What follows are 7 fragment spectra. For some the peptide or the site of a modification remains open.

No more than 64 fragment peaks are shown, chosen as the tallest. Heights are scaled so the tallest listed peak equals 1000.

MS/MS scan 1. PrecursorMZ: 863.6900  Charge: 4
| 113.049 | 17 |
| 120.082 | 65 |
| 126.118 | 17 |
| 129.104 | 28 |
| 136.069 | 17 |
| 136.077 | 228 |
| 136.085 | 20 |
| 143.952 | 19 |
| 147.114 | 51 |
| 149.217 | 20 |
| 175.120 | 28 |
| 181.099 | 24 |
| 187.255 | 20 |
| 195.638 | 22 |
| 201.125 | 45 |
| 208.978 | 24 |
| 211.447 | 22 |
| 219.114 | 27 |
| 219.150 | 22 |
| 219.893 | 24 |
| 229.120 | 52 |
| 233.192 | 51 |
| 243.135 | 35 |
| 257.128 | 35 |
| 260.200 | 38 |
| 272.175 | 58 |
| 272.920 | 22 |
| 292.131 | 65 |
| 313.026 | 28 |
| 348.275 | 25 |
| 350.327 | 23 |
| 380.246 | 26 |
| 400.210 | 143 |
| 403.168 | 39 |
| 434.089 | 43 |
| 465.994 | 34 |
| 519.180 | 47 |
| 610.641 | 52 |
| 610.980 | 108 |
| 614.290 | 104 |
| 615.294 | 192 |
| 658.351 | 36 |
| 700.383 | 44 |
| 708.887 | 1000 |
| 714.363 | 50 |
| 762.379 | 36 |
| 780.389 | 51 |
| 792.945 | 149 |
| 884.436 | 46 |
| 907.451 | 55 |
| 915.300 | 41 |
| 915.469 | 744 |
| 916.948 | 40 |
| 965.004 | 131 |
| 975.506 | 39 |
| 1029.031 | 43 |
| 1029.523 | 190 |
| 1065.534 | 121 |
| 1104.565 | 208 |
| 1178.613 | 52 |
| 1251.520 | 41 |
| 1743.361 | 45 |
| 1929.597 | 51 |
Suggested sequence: DLVKENYLEYQQVPNSDPPRYQFLWGPR
ID confidence: 0.90
Cleavages seen: 9 of 27
Fragment assignments: 120.082 is imm(F), 136.077 is imm(Y), 175.120 is y1, 201.125 is a2, 229.120 is b2, 243.135 is int LE, 257.128 is int QQ, 272.175 is y2, 292.131 is int YQ, 610.641 is y15^3, 610.980 is y15^3 M+1, 700.383 is y11-NH3^2, 708.887 is y11^2, 762.379 is b12^2, 915.469 is y15^2, 965.004 is y16^2, 975.506 is b8, 1029.031 is y17^2, 1104.565 is b9

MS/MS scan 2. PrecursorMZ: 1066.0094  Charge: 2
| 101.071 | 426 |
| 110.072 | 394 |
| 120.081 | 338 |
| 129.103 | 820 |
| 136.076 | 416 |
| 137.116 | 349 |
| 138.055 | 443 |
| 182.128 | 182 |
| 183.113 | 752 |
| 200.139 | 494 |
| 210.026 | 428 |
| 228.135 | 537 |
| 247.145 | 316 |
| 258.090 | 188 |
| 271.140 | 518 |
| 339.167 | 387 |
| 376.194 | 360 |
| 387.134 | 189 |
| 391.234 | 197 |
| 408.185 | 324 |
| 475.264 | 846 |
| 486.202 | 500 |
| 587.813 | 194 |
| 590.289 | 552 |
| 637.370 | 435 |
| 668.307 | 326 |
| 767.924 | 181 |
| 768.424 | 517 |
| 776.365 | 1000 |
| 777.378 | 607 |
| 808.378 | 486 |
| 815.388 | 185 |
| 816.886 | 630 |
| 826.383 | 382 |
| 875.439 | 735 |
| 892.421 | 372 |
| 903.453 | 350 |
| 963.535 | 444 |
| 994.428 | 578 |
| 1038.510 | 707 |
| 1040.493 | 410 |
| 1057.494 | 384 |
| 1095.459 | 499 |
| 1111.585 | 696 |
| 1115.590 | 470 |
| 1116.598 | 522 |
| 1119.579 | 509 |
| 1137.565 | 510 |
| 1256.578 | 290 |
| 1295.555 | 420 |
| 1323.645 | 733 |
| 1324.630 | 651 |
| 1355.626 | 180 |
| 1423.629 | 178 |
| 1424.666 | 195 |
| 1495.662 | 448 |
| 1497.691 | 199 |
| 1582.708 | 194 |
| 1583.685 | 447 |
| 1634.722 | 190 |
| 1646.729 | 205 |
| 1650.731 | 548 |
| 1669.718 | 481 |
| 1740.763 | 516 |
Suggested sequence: KVYASSGDGEVYVWDVNSR
ID confidence: 0.99
Cleavages seen: 12 of 18
Fragment assignments: 136.076 is imm(Y), 376.194 is y3, 391.234 is b3, 475.264 is y4, 590.289 is y5, 776.365 is y6, 808.378 is b8, 826.383 is y15-H2O^2, 875.439 is y7, 994.428 is b10, 1038.510 is y8, 1057.494 is parent-NH3^2, 1119.579 is y9-H2O, 1137.565 is y9, 1256.578 is b12, 1323.645 is y11, 1355.626 is b13, 1495.662 is y13, 1582.708 is y14, 1669.718 is y15, 1740.763 is y16

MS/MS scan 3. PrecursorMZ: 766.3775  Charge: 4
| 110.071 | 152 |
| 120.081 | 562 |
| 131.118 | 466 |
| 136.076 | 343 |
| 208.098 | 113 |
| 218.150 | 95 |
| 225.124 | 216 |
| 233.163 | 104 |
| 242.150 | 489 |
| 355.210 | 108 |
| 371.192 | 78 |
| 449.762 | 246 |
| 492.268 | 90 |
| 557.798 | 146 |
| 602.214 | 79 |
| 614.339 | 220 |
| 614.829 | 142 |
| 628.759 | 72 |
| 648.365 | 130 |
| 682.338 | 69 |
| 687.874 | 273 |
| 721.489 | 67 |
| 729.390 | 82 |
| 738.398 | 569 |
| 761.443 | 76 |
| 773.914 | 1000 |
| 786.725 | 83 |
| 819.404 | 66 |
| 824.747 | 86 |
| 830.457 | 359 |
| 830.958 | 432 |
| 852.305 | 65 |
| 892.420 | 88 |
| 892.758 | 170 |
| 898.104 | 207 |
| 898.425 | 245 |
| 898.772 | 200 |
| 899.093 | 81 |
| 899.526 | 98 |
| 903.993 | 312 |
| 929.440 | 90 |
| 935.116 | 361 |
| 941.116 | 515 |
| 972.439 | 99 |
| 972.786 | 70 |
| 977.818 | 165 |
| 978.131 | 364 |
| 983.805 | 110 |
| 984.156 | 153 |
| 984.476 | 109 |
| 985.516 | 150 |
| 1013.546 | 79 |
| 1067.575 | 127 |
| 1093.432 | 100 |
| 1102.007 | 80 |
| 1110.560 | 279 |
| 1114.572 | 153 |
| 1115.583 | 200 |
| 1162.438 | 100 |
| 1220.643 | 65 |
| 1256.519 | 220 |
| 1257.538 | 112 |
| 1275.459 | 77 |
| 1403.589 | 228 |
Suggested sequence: LQEGYDHSYYFIATFITDHIRHHAK
ID confidence: 0.99
Cleavages seen: 21 of 24
Fragment assignments: 110.071 is imm(H), 120.081 is imm(F), 136.076 is imm(Y), 218.150 is y2, 225.124 is b2-NH3, 242.150 is b2, 355.210 is y3, 371.192 is b3, 449.762 is y7^2, 492.268 is y4, 557.798 is y9^2, 614.339 is y10^2, 628.759 is b10^2, 648.365 is y5, 687.874 is y11^2, 729.390 is y12-H2O^2, 738.398 is y12^2, 761.443 is y6, 773.914 is y13^2, 824.747 is y20^3, 830.457 is y14^2, 830.958 is y14^2 M+1, 898.104 is y22^3, 903.993 is y15^2, 941.116 is y23^3, 972.786 is b24^3, 983.805 is y24^3, 985.516 is y16^2, 1013.546 is y8, 1110.560 is y18^2, 1114.572 is y9, 1115.583 is y9 M+1, 1256.519 is b10, 1403.589 is b11

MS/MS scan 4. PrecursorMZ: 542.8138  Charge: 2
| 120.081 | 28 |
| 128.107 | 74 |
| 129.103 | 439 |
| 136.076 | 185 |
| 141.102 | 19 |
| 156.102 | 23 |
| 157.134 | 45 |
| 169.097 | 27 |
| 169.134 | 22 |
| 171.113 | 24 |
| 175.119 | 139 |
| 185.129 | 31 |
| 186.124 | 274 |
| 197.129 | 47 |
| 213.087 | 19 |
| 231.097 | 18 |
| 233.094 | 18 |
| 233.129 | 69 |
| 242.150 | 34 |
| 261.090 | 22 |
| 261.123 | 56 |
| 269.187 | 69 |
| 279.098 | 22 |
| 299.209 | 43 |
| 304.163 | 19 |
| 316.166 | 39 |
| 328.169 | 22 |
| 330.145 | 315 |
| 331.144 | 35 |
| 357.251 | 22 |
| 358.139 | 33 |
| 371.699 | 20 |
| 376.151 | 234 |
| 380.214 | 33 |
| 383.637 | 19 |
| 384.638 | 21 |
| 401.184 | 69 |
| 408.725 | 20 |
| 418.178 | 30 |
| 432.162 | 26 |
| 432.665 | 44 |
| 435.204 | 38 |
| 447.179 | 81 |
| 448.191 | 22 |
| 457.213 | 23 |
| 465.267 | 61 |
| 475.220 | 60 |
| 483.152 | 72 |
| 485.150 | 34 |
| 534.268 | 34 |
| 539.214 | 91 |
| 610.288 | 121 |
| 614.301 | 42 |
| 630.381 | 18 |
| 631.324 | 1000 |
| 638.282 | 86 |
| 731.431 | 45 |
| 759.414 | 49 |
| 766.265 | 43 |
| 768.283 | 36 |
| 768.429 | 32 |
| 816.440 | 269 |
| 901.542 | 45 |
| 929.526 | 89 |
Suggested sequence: (ac)-ILGKPVMER
ID confidence: 0.99
Cleavages seen: 8 of 8
Fragment assignments: 128.107 is a1, 156.102 is b1, 175.119 is y1, 269.187 is b2, 299.209 is int LGK, 304.163 is y2, 316.166 is y5^2, 328.169 is int PVM, 371.699 is y6-NH3^2, 380.214 is y6^2, 408.725 is y7^2, 418.178 is y3-NH3, 435.204 is y3, 457.213 is int PVME, 465.267 is y8^2, 534.268 is y4, 614.301 is y5-NH3, 631.324 is y5, 759.414 is y6, 816.440 is y7, 929.526 is y8

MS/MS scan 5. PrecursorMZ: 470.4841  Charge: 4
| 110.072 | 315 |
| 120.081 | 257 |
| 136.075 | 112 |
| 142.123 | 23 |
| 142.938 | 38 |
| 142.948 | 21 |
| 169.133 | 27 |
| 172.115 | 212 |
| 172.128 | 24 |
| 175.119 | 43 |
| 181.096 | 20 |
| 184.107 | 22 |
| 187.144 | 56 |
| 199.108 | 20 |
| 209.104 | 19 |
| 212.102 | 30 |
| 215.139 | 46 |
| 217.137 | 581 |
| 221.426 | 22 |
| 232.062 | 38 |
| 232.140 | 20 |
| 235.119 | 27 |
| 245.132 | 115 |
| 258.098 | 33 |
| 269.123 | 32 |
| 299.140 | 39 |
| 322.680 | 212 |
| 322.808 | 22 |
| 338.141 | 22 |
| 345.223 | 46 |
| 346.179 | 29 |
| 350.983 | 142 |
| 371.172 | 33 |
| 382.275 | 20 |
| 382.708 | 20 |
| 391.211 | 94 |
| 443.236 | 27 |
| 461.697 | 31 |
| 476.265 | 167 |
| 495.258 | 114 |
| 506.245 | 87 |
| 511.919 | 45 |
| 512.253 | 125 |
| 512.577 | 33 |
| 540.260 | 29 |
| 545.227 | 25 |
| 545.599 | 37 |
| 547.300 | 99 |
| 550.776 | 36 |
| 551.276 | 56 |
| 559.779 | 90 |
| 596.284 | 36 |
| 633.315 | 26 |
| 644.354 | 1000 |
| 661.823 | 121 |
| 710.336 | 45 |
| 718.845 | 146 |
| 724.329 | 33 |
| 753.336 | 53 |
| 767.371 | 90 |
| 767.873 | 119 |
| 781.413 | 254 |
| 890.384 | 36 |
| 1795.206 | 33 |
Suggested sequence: MLTPNGFEAHHPAMLGR
ID confidence: 0.99
Cleavages seen: 14 of 16
Fragment assignments: 110.072 is imm(H), 120.081 is imm(F), 175.119 is y1, 181.096 is int TP-H2O, 184.107 is int PN-CO, 187.144 is int LT-CO, 199.108 is int TP, 209.104 is int AH, 212.102 is int PN, 215.139 is int LT, 217.137 is a2, 232.140 is y2, 235.119 is int HP, 245.132 is b2, 269.123 is int PNG, 322.680 is y6^2, 345.223 is y3, 346.179 is b3, 391.211 is y7^2, 443.236 is b4, 476.265 is y4, 495.258 is y9^2, 511.919 is y14^3, 545.599 is y15^3, 547.300 is y5, 550.776 is y10-H2O^2, 559.779 is y10^2, 596.284 is b6-H2O, 633.315 is y11^2, 644.354 is y6, 661.823 is y12^2, 710.336 is y13-NH3^2, 718.845 is y13^2, 767.371 is y14^2, 767.873 is y14^2 M+1, 781.413 is y7

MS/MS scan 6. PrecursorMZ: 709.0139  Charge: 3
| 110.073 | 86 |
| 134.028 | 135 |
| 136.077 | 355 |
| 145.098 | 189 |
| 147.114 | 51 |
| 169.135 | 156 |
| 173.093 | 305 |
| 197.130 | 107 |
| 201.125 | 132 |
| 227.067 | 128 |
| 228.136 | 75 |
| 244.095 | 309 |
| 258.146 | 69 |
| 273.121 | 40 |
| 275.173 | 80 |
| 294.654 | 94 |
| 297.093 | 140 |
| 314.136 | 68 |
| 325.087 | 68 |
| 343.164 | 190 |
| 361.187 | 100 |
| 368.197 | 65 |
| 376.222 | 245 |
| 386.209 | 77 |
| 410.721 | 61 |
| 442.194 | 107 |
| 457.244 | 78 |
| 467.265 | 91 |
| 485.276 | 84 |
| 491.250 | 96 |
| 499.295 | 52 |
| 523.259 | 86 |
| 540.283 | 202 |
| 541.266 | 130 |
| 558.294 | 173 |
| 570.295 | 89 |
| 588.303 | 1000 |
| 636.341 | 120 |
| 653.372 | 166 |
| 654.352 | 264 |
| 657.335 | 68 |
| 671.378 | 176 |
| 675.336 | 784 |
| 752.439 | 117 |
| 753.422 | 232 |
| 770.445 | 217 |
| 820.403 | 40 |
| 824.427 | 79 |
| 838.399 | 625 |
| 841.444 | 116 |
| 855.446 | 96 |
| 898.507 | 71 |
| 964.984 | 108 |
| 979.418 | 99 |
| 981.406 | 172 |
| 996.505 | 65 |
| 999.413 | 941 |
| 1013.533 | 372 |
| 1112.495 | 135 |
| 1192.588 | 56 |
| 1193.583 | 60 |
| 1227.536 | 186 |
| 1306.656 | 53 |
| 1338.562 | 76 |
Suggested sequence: TAIGNTLVQ(deam)DIC(cam)YSPDTQK
ID confidence: 0.70
Runners-up: TAIGNTLVQDIC(cam)YSPDTQK via the M+1 peak (prob. 0.30)
Fragment assignments under the best match: 136.077 is imm(Y), 145.098 is a2, 147.114 is y1, 173.093 is b2, 258.146 is y2-NH3, 273.121 is int GNT, 275.173 is y2, 294.654 is y5^2, 314.136 is int PDT, 376.222 is y3, 386.209 is int IGNT, 442.194 is int PDTQ, 457.244 is b5, 491.250 is y4, 540.283 is b6-H2O, 541.266 is b6-NH3, 558.294 is b6, 570.295 is y5-H2O, 588.303 is y5, 653.372 is b7-H2O, 654.352 is b7-NH3, 671.378 is b7, 675.336 is y6, 752.439 is b8-H2O, 753.422 is b8-NH3, 770.445 is b8, 838.399 is y7, 981.406 is y8-NH3, 996.505 is b10-H2O, 1338.562 is y11-NH3

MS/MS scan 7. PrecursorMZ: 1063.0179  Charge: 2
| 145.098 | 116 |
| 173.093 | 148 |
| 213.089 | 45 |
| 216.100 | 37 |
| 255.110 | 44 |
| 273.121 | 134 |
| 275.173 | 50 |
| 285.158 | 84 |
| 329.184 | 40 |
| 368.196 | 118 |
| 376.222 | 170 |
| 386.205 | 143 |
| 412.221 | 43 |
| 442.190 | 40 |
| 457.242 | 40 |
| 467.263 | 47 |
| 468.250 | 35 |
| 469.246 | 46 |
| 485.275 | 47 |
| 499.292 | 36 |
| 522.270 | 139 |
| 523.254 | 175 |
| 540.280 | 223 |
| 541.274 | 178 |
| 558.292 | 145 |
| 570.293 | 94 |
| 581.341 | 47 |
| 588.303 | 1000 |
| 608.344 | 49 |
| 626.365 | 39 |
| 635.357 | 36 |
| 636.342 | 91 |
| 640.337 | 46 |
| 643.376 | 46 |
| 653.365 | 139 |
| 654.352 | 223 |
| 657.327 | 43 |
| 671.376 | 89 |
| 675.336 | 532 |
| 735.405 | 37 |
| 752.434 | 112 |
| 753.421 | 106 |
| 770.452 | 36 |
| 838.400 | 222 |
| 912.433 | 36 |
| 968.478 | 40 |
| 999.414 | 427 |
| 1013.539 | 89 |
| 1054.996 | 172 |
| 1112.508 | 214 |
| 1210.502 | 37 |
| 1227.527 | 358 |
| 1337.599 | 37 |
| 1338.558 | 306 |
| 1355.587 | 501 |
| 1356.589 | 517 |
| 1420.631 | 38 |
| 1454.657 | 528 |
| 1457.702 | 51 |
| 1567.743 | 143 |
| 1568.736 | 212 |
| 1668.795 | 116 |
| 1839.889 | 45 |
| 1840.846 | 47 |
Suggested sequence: TAIGNTLVQ(deam)DIC(cam)YSPDTQK
ID confidence: 0.99
Cleavages seen: 10 of 18
Fragment assignments: 145.098 is a2, 173.093 is b2, 213.089 is int PD, 216.100 is int NT, 255.110 is int GNT-H2O, 273.121 is int GNT, 275.173 is y2, 285.158 is int IGN, 329.184 is int NTL, 376.222 is y3, 386.205 is int IGNT, 457.242 is b5, 540.280 is b6-H2O, 558.292 is b6, 570.293 is y5-H2O, 588.303 is y5, 653.365 is b7-H2O, 654.352 is b7-NH3, 657.327 is y6-H2O, 671.376 is b7, 675.336 is y6, 752.434 is b8-H2O, 753.421 is b8-NH3, 770.452 is b8, 838.400 is y7, 1338.558 is y11-NH3, 1355.587 is y11, 1356.589 is y11 M+1, 1454.657 is y12, 1567.743 is y13, 1568.736 is y13 M+1, 1668.795 is y14

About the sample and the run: The sample was prepared from Homo sapiens. Protease used: trypsin. Fragmentation used: HCD.